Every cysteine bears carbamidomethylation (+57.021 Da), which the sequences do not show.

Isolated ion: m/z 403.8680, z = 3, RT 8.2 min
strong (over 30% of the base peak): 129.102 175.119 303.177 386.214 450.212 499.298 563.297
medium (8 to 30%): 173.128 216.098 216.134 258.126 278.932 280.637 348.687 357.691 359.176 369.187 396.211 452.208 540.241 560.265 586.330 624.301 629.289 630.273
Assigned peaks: y1 +R at 175.12 | y2 +Q at 303.18 | y3 +M(ox) at 450.21 | y4 +L at 563.30 | b2 +SK at 216.13 | b5 +TNE at 560.27 | b5^2 at 280.64 | y3-CH4SO at 386.21 | y4-CH4SO at 499.30 | y5-CH4SO at 586.33 | b6-H2O at 629.29 | b6-NH3 at 630.27 | internal-TN at 216.10
Best match: SKTNESLM(ox)QR 0.99
PTMs: oxidation on M8
Explained intensity: 65%
Bond coverage: 6 of 9
Neutral mass: 1208.582 Da
Stretches of unproven order: S1-K2, T3-E5

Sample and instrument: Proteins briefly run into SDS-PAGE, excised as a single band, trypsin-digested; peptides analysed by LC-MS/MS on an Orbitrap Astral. Sample details: material: biological traces on historical clothing; extract: SDS-PAGE single band, trypsin digest. The peptides come from proteins digested with trypsin. Data acquired on Orbitrap Astral.